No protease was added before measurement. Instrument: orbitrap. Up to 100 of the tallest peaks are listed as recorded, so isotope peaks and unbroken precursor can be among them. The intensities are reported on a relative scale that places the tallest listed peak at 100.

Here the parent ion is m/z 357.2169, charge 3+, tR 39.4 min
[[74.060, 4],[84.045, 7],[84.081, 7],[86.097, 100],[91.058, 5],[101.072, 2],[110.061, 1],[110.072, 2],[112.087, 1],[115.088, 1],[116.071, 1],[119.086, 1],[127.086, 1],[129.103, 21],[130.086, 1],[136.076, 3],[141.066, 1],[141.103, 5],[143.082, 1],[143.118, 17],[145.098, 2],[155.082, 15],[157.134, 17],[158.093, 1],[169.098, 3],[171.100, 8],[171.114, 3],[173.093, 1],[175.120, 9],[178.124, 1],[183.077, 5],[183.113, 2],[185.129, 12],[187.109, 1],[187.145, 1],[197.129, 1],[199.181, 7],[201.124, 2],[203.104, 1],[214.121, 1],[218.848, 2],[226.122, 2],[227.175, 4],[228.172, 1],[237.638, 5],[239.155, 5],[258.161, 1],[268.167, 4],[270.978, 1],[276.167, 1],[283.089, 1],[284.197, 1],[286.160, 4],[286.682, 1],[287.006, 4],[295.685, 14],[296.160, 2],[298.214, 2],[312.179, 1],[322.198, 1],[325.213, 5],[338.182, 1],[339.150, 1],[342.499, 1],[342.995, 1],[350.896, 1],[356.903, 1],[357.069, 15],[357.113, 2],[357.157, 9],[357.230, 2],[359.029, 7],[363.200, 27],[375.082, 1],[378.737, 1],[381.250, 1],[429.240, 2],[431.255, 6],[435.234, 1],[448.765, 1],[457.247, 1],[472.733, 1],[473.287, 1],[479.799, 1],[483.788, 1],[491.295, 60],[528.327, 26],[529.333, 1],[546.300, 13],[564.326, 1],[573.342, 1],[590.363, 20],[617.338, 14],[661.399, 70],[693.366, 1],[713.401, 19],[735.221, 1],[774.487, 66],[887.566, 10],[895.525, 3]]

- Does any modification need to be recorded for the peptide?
  Yes, the following: cyclisation to pyroglutamate on the N-terminus.

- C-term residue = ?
  Arginine, i.e. R.

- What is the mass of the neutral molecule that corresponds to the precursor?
  A neutral mass of 1068.629 Da follows from (m/z − 1.00728) × 3.

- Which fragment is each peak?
  175.120 y1 +R | 276.167 y2 +T | 363.200 y3 +S | 491.295 y4 +K | 590.363 y5 +V | 295.685 y5²⁺ | 661.399 y6 +A | 774.487 y7 +L | 887.566 y8 +I | 183.077 b2 +(-17.03)-QA | 296.160 b3 +I | 895.525 b9 | 158.093 y1-NH3 | 258.161 y2-H2O | 473.287 y4-H2O | 237.638 y4-NH3²⁺ | 573.342 y5-NH3 | 286.682 y5-H2O²⁺ | 322.198 y6-H2O²⁺ | 378.737 y7-H2O²⁺ | 84.045 a1 | 155.082 a2 | 268.167 a3 | 143.118 AV-CO internal | 157.134 AI-CO internal | 171.114 AV internal | 185.129 AI internal | 199.181 IL-CO internal | 227.175 IL internal | 228.172 VK internal | 284.197 LAV internal | 298.214 AIL internal | 74.060 immonium T | 84.081 immonium K-NH3 | 86.097 immonium L/I | 101.072 immonium Q | 112.087 immonium R-NH3

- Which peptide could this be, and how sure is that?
  (-17.03)-QAILAVKSTR
Probability correct: 99%
Runners-up: none

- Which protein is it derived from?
  Pleckstrin homology-like domain family A member 1 (PHLDA1, Q8WV24), residues 287 to 296.